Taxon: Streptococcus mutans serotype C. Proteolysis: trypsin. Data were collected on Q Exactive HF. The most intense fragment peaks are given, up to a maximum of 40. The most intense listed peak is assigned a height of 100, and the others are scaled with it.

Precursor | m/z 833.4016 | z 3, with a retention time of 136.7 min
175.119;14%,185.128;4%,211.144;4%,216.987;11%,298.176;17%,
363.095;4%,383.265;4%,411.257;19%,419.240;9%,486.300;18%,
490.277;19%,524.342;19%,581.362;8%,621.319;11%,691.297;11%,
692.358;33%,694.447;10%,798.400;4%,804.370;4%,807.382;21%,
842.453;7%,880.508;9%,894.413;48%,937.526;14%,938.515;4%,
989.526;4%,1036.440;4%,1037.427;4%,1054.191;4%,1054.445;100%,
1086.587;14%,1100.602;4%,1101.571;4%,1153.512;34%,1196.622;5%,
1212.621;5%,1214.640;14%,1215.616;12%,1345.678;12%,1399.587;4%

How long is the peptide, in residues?
Number of residues: 23.

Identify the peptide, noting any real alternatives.
SPLLIGLGEGYNMVC[+57.0215]SDAMAMIR, confident

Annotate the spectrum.
175.119 → y1
419.240 → y3
490.277 → y4
621.319 → y5
692.358 → y6
807.382 → y7
894.413 → y8
1054.445 → y9
1153.512 → y10
298.176 → b3
411.257 → b4
524.342 → b5
581.362 → b6
694.447 → b7
880.508 → b9
937.526 → b10
1100.602 → b11
1214.640 → b12
1345.678 → b13
1036.440 → y9-H2O
1037.427 → y9-NH3
691.297 → y12-NH3^2+
1196.622 → b12-H2O
383.265 → a4
211.144 → PL internal
363.095 → C[+57.0215]SD internal

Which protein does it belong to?
Glutamine--fructose-6-phosphate aminotransferase [isomerizing] (glmS, Q8DTY0), residues 177 to 199.

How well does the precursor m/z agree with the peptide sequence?
Compared with the calculated m/z (833.4019), the error amounts to -0.3 ppm.

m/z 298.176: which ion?
m/z 298.176 = b3; the first 3 residues (SPL), charge 1+.